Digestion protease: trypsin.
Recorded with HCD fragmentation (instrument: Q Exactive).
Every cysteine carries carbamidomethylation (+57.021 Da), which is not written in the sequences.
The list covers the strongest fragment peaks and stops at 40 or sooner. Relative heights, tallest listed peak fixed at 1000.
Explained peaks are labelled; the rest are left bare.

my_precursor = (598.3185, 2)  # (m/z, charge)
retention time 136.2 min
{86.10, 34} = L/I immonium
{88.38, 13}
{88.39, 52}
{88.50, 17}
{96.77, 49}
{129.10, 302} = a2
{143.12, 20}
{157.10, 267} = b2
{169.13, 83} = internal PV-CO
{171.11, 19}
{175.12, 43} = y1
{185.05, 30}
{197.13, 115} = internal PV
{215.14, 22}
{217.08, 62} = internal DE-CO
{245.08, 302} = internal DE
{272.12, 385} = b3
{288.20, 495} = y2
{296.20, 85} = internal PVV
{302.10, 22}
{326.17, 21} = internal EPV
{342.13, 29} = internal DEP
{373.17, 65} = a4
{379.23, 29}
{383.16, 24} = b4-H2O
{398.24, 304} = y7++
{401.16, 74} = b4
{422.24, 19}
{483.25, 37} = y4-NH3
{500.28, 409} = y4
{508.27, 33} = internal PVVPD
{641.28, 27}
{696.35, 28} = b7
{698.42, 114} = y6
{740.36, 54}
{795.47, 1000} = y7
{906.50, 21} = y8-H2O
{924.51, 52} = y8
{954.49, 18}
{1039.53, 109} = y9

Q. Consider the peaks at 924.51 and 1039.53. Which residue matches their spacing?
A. The step is 115.02; aspartate (D) has residue mass 115.03 and matches it.

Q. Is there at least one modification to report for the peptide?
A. No reportable modification.

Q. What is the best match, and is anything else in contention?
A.
* GVDEPVVPDIR (prob. 0.99)